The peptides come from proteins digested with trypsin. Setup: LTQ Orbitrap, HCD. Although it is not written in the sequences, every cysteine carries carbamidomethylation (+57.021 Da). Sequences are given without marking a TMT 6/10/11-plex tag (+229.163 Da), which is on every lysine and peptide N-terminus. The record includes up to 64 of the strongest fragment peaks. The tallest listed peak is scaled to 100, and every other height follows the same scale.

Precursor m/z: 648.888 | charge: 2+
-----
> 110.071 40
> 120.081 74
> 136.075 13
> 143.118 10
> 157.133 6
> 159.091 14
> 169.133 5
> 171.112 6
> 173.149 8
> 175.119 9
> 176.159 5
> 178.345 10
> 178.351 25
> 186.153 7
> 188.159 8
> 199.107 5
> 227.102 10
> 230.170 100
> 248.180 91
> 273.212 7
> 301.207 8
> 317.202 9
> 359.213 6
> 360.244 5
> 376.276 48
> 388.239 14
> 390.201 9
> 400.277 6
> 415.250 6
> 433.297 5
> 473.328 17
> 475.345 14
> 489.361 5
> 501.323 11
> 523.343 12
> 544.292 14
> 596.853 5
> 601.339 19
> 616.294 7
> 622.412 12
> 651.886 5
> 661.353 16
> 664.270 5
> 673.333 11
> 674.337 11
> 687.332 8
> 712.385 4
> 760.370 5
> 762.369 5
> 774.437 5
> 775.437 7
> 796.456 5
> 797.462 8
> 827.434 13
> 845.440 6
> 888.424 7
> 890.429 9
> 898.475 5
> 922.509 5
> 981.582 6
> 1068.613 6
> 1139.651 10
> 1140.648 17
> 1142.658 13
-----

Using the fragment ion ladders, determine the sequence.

A neutral mass of 1295.761 Da follows from the precursor at m/z 648.888 with charge 2+.

Stepping through the y ions from the C-terminus, beginning from water plus a proton (19.018):
y1 376.276: +357.258 = K(+229.16)
y2 523.343: +147.067 = F
y4 796.456: +273.113 = possibly C(+57.02) + L/I, or S + W
From the final y ion to the whole peptide (MH+): 500.31 = residues not identified by this step

b series read N-terminus first; origin at a proton (1.007):
b1 317.202: +316.195 = S with the terminal +229.16
b2 388.239: +71.037 = A
b3 501.323: +113.084 = L/I
b4 661.353: +160.030 = C(+57.02)
b5 774.437: +113.084 = L/I
Gap from the last b ion to MH+ - H2O: 504.32 = possibly F + K(+229.16)

For the matched peptide, SALCIFK, the calculated mass is 1295.768 Da. The ladders do not distinguish L from I.

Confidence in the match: 98%
Assignments:
whole tag	230.170
imm. F	120.081
y1	376.276
a3	473.328
b4	661.353
b2	388.239
y2	523.343
b3	501.323
b1	317.202
a2	360.244
b5	774.437
y4	796.456